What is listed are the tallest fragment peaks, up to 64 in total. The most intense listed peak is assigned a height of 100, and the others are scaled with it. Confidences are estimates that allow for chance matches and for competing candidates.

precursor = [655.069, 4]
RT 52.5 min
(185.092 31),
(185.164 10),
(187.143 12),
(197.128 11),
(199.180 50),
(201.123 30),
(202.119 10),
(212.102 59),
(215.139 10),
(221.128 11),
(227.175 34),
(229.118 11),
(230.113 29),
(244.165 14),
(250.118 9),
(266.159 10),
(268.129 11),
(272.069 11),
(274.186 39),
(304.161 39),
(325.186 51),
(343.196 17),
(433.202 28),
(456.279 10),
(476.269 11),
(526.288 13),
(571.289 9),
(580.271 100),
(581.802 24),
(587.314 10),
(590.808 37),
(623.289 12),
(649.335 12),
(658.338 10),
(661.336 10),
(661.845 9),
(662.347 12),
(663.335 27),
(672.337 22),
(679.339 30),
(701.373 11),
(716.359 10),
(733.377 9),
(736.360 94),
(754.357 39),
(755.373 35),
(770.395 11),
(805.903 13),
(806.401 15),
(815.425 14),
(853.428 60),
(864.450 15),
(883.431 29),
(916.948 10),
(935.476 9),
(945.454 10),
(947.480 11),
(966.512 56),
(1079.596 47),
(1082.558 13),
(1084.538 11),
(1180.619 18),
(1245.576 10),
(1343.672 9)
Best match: unassigned

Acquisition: Species sampled: Phaeodactylum tricornutum. Conditions of this sample: material: cells. Digestion enzyme: trypsin. Tandem mass spectra were obtained on Q Exactive Plus.